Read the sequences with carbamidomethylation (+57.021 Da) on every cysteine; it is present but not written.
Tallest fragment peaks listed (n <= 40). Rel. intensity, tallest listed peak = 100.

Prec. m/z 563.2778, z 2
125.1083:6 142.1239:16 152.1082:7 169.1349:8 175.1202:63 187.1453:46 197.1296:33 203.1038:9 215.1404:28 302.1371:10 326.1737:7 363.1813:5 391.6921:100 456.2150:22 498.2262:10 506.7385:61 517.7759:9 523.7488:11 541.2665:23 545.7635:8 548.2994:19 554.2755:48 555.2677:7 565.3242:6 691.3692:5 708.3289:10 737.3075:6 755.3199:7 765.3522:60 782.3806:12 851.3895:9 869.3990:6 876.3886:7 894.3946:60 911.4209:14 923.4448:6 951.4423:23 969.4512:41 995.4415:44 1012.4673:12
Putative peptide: LTEGCSFRR
Est. probability: 0.99
Could also be: none in contention
Mods: only the fixed ones | Chemical formula: C46H76N16O15S | Calculated mass: 1124.5397 Da | Mass error: +1.2 ppm | Bond coverage: 6 of 8 | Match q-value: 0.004 | Protein's organism: Trichoplusia ni | Observed mass: 1124.541 Da | Stretches of unproven order: S6-R8
Explained peaks: {"175.1202": "y1", "187.1453": "a2", "197.1296": "b2-H2O", "215.1404": "b2", "326.1737": "b3-H2O", "363.1813": "y5 2+", "391.6921": "y6 2+", "456.2150": "y7 2+", "498.2262": "y8-NH3 2+", "506.7385": "y8 2+", "548.2994": "y4-NH3", "554.2755": "precursor-H2O 2+", "565.3242": "y4", "708.3289": "y5-NH3", "765.3522": "y6-NH3", "782.3806": "y6", "894.3946": "y7-NH3", "911.4209": "y7", "923.4448": "a8", "951.4423": "b8", "995.4415": "y8-NH3", "1012.4673": "y8"}

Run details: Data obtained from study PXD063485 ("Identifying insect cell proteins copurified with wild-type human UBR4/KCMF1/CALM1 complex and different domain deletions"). The sample material stems from Trichoplusia ni. Sample details: strain: High Five cells; material: purified recombinant human UBR4/KCMF1/CALM1 complex with copurified insect proteins; extract: HisTrap affinity and size-exclusion purification. The peptides result from digestion with trypsin. Peptides were fragmented with HCD and the spectra were recorded on Orbitrap Exploris 480.